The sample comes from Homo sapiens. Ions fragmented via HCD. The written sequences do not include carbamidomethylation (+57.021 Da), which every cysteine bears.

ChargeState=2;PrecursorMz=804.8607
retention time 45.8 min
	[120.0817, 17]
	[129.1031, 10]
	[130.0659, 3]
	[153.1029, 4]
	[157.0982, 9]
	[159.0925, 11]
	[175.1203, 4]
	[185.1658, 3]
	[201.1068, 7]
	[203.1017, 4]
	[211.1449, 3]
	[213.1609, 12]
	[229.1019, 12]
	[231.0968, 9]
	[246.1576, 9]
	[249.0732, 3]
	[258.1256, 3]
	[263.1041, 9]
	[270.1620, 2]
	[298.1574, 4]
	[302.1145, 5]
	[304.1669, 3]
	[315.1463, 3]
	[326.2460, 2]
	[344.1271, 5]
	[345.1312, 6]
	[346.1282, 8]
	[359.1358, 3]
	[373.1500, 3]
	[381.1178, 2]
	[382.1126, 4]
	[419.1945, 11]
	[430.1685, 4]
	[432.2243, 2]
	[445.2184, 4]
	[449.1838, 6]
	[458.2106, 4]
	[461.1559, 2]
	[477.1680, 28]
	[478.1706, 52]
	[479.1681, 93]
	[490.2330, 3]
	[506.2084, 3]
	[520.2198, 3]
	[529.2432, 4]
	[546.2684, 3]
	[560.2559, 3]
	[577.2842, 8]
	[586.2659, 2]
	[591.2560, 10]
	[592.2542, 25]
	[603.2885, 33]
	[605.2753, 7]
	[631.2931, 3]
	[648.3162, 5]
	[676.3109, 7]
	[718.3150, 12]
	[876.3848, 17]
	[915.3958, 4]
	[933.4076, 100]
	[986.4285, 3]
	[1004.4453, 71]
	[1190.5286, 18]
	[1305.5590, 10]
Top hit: GVFDWAGASDGGGGEAR
Confidence in the match: 0.99
Chemical formula: C68H97N21O25 | Monoisotopic mass: 1607.6964 Da | Matched intensity: 56% | Protein match: Sodium/hydrogen exchanger 6 (SLC9A6, Q92581) | Stretches of unproven order: G1-V2, A8-S9, G14-E15
Annotation:
immonium F 120.0817
a2 129.1031
b2 157.0982
immonium W 159.0925
y1 175.1203
y2 246.1576
int(WA) 258.1256
int(FD) 263.1041
int(DW) 302.1145
b3 304.1669
int(WAG) 315.1463
int(DWA) 373.1500
b4 419.1945
y4 432.2243
int(FDW) 449.1838
int(FDWA) 520.2198
y6-NH3 529.2432
y6 546.2684
a5 577.2842
y7-NH3 586.2659
y7 603.2885
b5 605.2753
a6 648.3162
b6 676.3109
y8 718.3150
y10 876.3848
y11-H2O 915.3958
y11 933.4076
y12-H2O 986.4285
y12 1004.4453
y13 1190.5286
y14 1305.5590